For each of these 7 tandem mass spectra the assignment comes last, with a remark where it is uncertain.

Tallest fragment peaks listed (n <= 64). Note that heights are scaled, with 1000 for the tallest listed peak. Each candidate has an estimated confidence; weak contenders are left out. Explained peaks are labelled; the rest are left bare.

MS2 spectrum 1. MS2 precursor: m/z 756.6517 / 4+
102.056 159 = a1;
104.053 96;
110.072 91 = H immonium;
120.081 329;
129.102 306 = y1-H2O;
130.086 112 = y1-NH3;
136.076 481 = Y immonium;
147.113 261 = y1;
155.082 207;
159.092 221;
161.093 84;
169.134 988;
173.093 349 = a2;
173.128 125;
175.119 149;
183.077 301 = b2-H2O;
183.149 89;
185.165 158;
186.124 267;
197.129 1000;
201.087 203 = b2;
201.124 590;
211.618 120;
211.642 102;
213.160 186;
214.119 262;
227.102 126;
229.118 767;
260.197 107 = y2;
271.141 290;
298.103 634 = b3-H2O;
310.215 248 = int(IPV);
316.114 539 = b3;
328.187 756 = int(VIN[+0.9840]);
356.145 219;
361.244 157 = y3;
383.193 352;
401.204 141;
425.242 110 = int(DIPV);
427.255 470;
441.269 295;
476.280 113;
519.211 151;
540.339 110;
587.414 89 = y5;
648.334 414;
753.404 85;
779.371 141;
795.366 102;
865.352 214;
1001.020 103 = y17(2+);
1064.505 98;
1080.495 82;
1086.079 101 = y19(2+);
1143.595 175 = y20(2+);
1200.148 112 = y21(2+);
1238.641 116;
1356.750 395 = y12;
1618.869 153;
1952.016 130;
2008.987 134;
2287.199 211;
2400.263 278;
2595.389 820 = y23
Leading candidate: EADIPVIN[+0.9840]GLTDKYHPC[+71.0371]QALADLLTIK, probable

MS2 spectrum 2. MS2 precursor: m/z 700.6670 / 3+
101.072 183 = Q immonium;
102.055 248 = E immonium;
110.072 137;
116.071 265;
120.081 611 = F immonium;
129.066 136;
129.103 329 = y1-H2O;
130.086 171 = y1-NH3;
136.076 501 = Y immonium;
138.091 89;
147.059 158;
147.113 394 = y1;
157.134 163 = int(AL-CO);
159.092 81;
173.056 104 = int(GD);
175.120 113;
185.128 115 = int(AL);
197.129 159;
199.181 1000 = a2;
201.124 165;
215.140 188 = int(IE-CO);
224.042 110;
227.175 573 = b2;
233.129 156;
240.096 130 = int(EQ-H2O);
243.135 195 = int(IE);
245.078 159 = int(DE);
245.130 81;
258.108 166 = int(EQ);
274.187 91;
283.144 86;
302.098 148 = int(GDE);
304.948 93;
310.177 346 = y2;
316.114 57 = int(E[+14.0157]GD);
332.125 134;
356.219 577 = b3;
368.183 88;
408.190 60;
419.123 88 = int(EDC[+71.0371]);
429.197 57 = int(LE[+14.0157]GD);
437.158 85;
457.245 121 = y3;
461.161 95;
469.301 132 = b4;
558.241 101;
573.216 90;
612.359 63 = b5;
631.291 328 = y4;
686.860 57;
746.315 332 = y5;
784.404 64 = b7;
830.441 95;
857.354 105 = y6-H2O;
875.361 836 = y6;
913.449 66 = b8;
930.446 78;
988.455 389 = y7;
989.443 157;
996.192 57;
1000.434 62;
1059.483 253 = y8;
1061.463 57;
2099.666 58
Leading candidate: LIELE[+14.0157]GDEQALEDC[+71.0371]FYK, possible

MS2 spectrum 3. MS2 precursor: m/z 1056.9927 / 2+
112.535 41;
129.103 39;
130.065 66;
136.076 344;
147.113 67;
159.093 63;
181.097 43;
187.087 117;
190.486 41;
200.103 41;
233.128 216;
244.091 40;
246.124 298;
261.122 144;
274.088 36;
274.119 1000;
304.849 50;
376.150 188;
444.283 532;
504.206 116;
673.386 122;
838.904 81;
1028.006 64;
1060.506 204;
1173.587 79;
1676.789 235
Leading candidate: unidentified

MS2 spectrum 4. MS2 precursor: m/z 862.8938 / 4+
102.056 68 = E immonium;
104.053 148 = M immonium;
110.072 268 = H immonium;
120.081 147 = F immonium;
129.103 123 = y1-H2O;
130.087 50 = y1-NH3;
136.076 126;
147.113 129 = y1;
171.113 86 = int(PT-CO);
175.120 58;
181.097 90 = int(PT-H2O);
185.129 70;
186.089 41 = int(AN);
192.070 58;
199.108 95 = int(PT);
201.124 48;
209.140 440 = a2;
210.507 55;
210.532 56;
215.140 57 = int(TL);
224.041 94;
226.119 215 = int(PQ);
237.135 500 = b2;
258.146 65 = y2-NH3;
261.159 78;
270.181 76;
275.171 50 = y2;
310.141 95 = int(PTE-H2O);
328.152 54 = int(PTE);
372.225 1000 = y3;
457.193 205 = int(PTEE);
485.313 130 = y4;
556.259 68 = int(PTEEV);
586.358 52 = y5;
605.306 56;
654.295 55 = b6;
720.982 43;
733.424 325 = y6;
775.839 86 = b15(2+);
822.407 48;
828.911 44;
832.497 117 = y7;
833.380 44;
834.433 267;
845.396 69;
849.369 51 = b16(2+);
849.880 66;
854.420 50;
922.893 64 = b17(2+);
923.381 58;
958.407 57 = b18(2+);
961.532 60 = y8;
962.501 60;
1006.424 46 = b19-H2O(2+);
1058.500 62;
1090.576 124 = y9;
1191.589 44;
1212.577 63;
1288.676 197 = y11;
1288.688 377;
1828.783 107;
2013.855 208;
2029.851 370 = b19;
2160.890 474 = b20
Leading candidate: HVW[+31.9898]AGAGSVNESGHEFM[+15.9949]ANMPTEEVFTLPQK, likely

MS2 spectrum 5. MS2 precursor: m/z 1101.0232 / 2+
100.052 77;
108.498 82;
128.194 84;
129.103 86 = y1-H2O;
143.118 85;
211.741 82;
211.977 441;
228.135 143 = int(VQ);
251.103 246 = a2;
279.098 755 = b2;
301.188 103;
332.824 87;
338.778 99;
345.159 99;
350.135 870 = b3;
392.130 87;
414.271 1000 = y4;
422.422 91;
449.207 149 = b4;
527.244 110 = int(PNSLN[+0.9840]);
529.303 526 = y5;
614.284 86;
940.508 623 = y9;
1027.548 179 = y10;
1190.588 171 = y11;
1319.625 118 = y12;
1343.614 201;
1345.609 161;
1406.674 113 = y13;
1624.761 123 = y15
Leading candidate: DYAVQFASEYSPNSLN[+0.9840]GPIK, confident

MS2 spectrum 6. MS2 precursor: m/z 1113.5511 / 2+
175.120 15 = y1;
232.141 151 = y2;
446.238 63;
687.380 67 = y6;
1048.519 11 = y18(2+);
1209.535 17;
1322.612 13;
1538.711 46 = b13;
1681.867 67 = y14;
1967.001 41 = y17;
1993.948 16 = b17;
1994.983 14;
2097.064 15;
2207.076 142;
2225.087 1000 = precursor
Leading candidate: EELGDRIAQFYTDLNIDGR isolated at M+1, probable

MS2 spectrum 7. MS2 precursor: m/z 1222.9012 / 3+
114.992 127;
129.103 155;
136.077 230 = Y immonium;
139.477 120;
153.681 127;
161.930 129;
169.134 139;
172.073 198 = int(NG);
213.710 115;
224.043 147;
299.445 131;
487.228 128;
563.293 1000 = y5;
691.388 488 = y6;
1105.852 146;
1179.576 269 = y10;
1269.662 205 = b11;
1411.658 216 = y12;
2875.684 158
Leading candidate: YNGNLLIHGC[+71.0371]IPVDENGNMETMMIEDKPYAGR isolated at M+1, possible

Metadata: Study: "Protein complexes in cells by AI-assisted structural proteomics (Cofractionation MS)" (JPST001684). Sampled organism(s): Bacillus subtilis subsp. subtilis str. 168. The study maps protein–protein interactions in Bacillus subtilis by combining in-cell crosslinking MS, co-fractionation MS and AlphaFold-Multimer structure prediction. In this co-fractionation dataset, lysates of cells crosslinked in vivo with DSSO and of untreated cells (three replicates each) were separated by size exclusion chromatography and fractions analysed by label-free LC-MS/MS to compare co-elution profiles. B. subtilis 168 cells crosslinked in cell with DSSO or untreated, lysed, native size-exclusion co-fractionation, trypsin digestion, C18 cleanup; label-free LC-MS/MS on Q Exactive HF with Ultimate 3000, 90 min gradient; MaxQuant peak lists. Protease used: trypsin.